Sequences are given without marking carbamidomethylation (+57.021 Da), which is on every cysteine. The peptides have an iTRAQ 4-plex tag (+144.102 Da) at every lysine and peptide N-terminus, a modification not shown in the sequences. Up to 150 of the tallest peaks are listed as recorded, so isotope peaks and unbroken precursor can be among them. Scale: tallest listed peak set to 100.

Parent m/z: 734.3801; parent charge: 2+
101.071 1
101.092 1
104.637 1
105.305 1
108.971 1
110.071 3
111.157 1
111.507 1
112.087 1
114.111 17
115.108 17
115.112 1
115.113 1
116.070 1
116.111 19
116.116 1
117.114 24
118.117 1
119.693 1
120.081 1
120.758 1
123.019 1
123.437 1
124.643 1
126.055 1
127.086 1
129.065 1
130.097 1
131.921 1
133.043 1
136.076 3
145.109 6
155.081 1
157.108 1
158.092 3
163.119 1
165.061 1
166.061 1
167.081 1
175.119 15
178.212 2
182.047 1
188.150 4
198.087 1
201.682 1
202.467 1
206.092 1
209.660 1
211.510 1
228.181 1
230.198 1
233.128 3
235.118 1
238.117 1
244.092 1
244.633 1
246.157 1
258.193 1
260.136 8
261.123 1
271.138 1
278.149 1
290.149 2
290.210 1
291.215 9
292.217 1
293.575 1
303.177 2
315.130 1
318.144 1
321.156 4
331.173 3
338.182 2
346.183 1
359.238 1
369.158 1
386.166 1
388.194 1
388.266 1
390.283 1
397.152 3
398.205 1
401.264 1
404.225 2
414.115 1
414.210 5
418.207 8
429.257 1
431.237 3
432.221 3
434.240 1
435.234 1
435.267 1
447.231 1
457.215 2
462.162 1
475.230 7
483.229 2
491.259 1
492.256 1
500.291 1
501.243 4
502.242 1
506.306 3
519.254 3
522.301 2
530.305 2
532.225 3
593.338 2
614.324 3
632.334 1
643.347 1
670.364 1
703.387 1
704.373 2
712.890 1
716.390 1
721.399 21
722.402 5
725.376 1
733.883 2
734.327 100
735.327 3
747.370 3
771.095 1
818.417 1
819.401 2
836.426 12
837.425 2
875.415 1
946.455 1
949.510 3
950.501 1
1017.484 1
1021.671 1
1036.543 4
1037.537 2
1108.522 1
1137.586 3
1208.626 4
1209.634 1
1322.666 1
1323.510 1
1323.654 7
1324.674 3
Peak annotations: y(1) at 175.119, y(2) at 338.182, y(4) at 522.301, y(5) at 593.338, y(6) at 721.399, y(7) at 836.426, y(8) at 949.510, y(9) at 1036.543, y(10) at 1137.586, y(11) at 1208.626, b(1) at 260.136, b(2) at 331.173, b(3) at 432.221, b(4) at 519.254, b(5) at 632.334, b(6) at 747.370, b(7) at 875.415, b(8) at 946.455, y(1)-H2O at 157.108, y(1)-NH3 at 158.092, y(2)-NH3 at 321.156, y(3)-NH3 at 434.240, y(6)-NH3 at 704.373, y(7)-NH3 at 819.401, b(3)-H2O at 414.210, b(4)-H2O at 501.243, b(5)-H2O at 614.324, a(2) at 303.177, a(3) at 404.225, a(4) at 491.259, p-H2O²⁺ at 725.376, internal N(deam)Q at 244.092, internal QAA at 271.138, internal N(deam)QA at 315.130, internal N(deam)QAA at 386.166, immonium Q at 101.071, immonium R-NH3 at 112.087, immonium Y at 136.076, whole tag at 145.109, reporter at 114.111, reporter at 115.108, reporter at 115.112, reporter at 115.113, reporter at 116.111, reporter at 116.116, reporter at 117.114, reporter iso1 at 118.117, b(4)-H2O iso1 at 502.242, y(6) iso1 at 722.402, y(7) iso1 at 837.425, y(11) iso1 at 1209.634
Best candidate: DATSLN(deam)QAALYR
Conf.: confident, 99%
Matched intensity: 50%; Bond coverage: 10 of 11; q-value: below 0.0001; Species: Mus musculus; Precursor neutral mass: 1466.746 Da

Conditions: The sample was obtained from Mus musculus. Sample details: material: sperm; itraq mix: Cmtm4 knockout and wild type. Digest: trypsin. The data come from Q Exactive.